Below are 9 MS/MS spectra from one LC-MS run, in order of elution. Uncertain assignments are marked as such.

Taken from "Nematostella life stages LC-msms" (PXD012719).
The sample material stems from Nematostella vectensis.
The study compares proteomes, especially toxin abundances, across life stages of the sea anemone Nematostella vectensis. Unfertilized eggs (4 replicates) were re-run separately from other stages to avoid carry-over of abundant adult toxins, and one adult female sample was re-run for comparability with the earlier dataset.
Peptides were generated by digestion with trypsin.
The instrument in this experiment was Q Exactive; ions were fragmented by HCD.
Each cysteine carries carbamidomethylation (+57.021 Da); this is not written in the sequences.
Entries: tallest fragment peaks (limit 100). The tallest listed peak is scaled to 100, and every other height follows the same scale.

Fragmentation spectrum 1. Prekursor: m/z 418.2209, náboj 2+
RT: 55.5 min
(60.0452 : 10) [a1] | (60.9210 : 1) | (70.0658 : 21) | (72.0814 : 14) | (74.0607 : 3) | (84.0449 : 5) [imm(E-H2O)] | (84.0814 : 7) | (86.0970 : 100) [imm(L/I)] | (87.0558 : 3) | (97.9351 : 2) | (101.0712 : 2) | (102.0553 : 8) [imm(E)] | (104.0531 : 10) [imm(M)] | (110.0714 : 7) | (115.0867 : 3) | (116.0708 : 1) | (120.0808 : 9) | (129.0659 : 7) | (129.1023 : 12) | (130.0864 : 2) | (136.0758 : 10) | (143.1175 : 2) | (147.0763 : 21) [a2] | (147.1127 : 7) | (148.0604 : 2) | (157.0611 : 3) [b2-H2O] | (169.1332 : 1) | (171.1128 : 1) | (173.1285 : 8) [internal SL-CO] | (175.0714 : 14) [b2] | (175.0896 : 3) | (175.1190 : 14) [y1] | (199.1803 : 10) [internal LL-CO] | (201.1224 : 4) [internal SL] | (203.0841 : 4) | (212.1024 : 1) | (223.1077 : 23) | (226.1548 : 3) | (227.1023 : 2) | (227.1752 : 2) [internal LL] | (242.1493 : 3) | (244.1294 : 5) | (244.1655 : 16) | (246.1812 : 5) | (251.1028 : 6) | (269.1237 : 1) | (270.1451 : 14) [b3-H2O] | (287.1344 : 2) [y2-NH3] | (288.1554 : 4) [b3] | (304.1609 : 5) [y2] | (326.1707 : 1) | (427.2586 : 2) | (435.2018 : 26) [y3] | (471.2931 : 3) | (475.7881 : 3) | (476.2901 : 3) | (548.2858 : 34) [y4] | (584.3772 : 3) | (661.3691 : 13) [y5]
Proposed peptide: SSLLMER - very strong
Theoretical neutral mass: 834.4269 Da | Precursor mass error: +0.4 ppm | Cleavage: one end was not made by the enzyme

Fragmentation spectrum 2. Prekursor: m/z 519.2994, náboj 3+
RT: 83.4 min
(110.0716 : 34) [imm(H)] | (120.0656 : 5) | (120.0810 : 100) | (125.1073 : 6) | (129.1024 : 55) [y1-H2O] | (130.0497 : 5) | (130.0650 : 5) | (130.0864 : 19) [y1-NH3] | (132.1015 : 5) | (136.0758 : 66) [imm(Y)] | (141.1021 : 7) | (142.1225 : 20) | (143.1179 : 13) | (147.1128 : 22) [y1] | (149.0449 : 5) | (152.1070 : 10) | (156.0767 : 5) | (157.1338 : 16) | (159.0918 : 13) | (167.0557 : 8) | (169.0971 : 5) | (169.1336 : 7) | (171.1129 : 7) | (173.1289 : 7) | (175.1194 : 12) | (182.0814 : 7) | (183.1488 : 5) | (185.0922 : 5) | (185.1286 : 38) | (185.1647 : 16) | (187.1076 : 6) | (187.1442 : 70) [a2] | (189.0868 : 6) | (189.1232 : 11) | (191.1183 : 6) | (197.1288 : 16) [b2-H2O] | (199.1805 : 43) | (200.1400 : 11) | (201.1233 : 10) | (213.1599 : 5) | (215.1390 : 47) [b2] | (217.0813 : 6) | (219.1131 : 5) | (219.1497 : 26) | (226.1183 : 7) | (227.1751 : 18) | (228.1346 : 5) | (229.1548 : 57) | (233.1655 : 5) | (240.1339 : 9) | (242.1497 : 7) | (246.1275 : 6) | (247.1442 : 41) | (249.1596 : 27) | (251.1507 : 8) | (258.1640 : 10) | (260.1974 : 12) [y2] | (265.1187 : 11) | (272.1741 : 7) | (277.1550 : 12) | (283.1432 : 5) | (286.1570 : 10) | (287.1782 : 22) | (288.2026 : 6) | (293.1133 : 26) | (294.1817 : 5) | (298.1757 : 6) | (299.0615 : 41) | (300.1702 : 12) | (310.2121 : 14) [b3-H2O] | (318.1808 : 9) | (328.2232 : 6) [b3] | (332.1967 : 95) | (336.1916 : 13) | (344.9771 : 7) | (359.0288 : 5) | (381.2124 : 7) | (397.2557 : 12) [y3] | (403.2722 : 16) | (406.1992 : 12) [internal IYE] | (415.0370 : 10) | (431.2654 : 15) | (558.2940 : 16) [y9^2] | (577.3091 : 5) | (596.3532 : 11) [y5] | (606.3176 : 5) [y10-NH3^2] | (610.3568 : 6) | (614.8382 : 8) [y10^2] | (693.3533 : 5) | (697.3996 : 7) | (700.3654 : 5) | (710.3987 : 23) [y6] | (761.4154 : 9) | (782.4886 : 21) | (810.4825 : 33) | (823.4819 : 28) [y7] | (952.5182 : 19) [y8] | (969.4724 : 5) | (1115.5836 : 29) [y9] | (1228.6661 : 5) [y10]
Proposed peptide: LTIIYEINAQHLK - very strong
Theoretical neutral mass: 1554.8770 Da | Precursor mass error: -0.4 ppm | Species: Nematostella vectensis | Cleavage: one end was not made by the enzyme

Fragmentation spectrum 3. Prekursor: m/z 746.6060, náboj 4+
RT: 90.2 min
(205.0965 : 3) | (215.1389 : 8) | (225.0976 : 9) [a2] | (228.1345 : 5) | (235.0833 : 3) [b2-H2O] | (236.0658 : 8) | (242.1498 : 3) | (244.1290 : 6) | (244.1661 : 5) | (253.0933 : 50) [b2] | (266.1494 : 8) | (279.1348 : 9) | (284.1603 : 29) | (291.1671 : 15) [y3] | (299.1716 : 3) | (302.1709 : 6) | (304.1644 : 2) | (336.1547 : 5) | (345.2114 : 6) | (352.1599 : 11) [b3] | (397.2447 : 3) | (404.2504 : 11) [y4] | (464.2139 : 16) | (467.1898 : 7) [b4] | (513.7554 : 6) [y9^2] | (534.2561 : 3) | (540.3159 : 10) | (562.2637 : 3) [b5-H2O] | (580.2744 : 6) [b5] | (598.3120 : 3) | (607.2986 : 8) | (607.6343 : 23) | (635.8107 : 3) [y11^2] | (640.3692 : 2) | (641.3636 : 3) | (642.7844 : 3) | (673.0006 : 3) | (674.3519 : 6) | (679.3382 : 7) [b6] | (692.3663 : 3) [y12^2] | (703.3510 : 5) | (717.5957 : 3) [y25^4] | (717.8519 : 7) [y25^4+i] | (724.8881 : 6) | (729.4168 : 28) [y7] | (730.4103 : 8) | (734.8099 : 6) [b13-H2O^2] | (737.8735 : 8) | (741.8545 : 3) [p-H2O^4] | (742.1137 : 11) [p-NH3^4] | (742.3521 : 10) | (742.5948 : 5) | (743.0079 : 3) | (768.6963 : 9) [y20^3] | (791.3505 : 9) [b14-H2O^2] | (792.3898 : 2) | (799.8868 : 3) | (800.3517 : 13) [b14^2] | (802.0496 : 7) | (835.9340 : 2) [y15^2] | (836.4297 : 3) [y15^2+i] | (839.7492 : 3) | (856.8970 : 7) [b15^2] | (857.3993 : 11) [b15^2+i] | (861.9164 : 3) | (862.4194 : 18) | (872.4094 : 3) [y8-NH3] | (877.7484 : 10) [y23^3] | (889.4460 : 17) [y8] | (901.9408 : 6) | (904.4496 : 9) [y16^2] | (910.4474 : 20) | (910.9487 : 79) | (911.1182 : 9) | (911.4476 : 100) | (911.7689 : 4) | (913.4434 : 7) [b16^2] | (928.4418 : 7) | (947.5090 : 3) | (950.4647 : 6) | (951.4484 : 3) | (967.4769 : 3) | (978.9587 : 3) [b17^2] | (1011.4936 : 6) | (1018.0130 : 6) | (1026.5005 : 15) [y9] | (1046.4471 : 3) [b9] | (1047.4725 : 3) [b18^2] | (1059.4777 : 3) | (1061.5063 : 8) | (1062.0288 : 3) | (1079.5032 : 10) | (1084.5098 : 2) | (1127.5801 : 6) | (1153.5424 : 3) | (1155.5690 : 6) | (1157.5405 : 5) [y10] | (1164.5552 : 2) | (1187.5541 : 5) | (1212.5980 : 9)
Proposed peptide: DHVDIVHDDEHSSLILMHCPLDLSGK as its M+1 isotope - very strong
Theoretical neutral mass: 2981.4011 Da | Species: Nematostella vectensis

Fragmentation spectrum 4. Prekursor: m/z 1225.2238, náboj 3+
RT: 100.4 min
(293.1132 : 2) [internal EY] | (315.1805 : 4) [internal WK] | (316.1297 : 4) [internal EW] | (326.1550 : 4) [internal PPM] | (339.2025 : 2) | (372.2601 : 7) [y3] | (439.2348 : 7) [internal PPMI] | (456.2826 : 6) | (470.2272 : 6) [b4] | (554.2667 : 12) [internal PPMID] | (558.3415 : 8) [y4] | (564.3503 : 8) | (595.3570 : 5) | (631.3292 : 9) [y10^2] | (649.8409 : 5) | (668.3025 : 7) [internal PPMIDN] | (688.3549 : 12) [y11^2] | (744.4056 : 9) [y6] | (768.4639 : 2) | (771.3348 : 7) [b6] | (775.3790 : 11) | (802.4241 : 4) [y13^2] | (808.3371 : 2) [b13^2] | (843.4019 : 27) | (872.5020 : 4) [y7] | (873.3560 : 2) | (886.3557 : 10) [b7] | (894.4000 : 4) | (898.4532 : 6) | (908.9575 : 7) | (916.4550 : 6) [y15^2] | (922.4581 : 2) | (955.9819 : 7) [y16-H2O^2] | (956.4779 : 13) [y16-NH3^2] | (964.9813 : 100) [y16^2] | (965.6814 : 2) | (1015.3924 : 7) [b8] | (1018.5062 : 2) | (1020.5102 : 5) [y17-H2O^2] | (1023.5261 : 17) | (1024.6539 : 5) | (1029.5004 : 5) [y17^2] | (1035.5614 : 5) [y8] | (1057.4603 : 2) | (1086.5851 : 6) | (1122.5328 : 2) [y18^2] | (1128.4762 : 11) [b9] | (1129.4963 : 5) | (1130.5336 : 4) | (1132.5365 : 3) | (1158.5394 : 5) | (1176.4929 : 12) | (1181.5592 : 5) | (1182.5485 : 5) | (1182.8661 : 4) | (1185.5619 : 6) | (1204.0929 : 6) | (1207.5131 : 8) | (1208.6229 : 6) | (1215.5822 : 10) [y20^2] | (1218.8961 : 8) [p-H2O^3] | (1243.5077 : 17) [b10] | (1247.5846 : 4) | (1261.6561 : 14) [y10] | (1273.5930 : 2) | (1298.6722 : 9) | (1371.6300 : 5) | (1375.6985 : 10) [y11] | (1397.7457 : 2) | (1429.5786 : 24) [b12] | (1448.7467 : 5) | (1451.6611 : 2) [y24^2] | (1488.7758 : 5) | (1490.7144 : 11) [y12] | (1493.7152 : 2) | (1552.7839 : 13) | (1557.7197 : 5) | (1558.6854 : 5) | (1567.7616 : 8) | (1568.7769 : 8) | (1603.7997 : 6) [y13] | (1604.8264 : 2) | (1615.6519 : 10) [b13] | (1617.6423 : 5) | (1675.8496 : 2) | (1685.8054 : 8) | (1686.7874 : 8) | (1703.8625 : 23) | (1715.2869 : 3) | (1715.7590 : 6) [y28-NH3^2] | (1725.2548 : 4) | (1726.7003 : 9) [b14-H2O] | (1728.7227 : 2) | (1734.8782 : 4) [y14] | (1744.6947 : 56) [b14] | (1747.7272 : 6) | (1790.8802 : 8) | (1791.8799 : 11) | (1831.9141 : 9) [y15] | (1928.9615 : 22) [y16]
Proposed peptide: KPEDWDDEIDGEWEPPMIDNPEYKGEWKPK as its M+1 isotope - very strong
Theoretical neutral mass: 3671.6402 Da | Species: Nematostella vectensis

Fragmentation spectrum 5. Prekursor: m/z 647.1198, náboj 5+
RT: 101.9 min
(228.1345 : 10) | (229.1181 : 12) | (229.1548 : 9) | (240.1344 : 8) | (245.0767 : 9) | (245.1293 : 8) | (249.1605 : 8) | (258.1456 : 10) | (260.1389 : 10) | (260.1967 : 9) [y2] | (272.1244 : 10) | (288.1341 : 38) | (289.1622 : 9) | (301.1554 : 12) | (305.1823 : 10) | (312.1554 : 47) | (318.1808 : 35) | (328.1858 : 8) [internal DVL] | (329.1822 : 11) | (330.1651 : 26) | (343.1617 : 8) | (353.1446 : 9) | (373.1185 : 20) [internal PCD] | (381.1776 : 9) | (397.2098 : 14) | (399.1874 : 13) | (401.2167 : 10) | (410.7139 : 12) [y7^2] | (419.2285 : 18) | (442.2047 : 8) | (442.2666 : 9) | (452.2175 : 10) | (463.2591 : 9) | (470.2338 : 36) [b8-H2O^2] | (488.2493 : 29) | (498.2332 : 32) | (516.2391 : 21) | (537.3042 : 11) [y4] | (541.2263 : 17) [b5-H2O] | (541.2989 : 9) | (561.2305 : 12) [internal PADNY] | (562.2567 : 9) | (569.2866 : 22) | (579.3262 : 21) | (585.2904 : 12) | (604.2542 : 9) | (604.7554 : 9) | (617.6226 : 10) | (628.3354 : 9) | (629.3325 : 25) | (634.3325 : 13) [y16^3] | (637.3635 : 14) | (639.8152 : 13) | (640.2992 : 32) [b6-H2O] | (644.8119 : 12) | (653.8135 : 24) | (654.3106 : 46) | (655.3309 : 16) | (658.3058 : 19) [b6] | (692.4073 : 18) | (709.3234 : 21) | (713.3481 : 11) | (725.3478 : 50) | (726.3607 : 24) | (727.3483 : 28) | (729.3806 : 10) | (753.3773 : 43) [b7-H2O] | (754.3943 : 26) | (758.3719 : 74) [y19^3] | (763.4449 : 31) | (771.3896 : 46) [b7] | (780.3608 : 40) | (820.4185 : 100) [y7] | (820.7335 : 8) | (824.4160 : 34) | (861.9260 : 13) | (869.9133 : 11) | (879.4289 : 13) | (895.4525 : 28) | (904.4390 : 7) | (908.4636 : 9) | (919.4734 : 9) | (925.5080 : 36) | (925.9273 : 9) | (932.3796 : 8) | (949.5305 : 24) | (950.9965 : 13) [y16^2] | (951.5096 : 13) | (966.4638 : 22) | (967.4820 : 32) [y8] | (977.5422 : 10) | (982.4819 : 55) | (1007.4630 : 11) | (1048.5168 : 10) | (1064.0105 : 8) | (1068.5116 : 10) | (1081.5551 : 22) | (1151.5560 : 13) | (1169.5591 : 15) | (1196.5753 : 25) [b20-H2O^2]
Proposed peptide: EGEKDVLWPCDPDRTIITHFPADNYIK as its M+2 isotope - strong
Theoretical neutral mass: 3228.5550 Da | Species: Nematostella vectensis

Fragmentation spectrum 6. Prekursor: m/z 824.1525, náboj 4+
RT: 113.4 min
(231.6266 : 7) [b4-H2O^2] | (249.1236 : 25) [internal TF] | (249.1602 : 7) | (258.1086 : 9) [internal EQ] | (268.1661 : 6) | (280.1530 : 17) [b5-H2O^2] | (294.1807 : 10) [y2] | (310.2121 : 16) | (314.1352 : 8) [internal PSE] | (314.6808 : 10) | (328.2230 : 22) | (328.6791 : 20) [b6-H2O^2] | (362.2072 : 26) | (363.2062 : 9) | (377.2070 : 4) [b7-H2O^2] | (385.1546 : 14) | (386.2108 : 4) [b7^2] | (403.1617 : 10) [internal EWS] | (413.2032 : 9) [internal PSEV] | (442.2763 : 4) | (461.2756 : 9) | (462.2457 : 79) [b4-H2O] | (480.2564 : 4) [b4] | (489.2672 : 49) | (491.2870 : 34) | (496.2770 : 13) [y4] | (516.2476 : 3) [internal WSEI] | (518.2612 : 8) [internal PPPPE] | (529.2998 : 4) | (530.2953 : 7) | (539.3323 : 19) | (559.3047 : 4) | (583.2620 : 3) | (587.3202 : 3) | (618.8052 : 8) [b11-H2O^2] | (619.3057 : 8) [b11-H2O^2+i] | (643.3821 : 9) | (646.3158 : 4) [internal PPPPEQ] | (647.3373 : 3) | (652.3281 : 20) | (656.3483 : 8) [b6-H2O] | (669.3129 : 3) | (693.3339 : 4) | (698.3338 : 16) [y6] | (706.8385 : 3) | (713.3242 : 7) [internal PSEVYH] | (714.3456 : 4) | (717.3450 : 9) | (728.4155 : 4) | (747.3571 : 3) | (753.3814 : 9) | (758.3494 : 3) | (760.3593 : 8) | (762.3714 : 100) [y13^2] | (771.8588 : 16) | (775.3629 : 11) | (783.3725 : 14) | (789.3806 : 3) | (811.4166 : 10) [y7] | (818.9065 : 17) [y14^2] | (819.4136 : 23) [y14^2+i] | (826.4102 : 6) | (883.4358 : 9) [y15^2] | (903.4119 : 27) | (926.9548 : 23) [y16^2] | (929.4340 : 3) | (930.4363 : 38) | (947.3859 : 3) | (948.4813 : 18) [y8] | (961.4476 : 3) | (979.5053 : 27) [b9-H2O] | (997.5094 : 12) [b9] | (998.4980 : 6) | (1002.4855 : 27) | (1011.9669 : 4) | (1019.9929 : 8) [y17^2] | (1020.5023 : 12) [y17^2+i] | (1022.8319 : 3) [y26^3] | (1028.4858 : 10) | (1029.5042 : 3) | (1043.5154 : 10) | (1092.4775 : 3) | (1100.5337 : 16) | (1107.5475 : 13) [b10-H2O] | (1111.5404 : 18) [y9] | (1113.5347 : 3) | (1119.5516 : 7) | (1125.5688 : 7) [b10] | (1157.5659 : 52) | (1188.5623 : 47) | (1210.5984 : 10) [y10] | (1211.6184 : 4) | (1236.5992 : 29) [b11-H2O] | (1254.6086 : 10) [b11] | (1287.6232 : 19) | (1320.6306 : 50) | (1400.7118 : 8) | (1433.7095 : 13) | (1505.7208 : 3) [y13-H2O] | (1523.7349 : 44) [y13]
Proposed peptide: EPPRPPPPEQEWSEIPSEVYHLSDTTFK as its M+1 isotope - very strong
Theoretical neutral mass: 3291.5724 Da | Species: Nematostella vectensis

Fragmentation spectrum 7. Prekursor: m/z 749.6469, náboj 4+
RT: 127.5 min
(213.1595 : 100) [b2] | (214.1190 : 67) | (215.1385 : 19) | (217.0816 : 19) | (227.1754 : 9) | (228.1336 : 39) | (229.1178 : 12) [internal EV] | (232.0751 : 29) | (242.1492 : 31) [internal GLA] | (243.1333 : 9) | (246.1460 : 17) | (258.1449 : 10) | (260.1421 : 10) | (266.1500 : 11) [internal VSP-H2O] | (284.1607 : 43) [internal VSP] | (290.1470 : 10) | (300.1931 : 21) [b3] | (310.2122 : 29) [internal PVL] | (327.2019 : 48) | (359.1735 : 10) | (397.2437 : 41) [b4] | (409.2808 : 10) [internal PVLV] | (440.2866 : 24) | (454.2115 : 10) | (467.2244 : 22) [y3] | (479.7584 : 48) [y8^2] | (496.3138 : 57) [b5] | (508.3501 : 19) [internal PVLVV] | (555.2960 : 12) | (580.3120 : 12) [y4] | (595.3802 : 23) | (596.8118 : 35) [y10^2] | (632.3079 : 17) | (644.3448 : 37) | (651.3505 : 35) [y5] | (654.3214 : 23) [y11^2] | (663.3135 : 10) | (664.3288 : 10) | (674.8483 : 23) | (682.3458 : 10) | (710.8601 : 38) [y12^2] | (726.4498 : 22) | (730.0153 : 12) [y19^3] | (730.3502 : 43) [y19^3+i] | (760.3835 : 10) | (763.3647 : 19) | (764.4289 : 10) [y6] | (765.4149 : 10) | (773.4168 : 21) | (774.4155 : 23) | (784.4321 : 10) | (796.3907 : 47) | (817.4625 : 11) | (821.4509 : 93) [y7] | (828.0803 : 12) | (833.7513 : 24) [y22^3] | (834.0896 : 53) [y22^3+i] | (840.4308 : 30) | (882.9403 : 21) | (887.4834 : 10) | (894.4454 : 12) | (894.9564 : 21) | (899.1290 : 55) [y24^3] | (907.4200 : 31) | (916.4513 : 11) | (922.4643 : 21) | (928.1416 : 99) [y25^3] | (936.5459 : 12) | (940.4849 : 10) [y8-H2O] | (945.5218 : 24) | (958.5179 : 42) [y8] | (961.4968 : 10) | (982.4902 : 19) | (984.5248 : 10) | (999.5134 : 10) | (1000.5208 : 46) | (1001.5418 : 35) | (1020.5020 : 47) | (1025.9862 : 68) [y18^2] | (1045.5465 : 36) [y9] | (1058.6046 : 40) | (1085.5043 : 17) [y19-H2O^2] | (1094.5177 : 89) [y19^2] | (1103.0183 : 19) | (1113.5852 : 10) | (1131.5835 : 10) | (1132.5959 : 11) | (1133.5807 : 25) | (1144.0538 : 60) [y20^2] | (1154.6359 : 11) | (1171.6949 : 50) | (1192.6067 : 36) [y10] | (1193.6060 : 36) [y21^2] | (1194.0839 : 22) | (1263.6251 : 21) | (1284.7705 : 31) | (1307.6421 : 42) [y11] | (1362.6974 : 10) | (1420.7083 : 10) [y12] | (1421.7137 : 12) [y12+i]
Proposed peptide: IVSPVLVVHGTEDEVIDFSHGLAIYER as its M+1 isotope - very strong
Theoretical neutral mass: 2993.5498 Da | Species: Nematostella vectensis

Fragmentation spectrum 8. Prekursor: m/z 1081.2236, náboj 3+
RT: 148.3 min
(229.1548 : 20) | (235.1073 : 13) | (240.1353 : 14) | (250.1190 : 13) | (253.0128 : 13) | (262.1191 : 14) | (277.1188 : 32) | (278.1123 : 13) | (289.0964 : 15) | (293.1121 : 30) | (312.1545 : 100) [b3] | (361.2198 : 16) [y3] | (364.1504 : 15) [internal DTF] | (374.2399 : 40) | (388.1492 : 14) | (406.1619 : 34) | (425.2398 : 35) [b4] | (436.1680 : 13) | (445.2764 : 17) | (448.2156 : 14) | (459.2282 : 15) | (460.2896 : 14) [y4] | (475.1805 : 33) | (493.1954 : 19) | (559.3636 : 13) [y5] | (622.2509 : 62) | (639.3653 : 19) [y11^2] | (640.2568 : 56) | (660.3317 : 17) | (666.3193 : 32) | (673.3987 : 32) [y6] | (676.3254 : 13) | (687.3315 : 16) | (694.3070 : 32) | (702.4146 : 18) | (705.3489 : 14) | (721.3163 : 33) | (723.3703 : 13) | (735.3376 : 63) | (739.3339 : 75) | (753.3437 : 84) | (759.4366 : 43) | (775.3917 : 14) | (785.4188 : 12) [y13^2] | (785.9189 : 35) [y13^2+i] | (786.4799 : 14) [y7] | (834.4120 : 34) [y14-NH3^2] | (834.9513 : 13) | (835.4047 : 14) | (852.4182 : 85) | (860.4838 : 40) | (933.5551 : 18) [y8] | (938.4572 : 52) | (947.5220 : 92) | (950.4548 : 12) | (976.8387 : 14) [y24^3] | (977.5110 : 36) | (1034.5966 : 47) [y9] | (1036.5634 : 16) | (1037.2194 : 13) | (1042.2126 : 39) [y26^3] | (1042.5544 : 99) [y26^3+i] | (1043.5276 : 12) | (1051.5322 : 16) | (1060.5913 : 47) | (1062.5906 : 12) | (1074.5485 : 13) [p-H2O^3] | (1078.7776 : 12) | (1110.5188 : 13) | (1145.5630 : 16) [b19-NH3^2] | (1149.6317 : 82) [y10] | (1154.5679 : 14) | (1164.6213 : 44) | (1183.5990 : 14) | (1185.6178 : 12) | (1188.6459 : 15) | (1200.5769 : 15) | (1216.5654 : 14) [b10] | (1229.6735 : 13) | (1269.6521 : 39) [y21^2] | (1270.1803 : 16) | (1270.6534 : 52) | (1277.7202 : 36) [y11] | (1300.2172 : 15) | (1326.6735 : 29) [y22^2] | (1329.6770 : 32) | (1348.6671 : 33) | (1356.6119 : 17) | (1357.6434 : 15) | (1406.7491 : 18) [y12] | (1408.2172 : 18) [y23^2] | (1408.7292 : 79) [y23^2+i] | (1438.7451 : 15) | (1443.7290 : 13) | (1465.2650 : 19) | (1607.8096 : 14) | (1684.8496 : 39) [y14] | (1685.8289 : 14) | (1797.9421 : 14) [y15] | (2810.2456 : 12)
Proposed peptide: DPVIYNHEFTLLLDYEKDTFLNVVSVR as its M+2 isotope - moderate or DPVIYN(+0.98)HEFTLLLDYEKDTFLNVVSVR as its M+1 isotope - very weak
Species: Nematostella vectensis

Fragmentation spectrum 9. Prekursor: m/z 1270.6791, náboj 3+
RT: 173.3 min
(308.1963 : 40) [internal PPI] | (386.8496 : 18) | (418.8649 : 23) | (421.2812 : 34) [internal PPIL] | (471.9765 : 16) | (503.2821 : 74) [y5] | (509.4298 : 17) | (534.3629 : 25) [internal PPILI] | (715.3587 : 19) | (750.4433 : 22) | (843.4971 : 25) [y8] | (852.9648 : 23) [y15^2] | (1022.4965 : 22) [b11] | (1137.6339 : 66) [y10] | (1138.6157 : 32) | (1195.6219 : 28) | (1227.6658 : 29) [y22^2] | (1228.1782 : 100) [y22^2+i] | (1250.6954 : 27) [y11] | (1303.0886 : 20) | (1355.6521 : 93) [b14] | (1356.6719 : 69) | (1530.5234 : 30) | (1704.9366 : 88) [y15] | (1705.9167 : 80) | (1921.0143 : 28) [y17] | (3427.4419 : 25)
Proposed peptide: SEPGPANIANASVFPPILISEPTQQLFFNLLGEGLK as its M+1 isotope - weak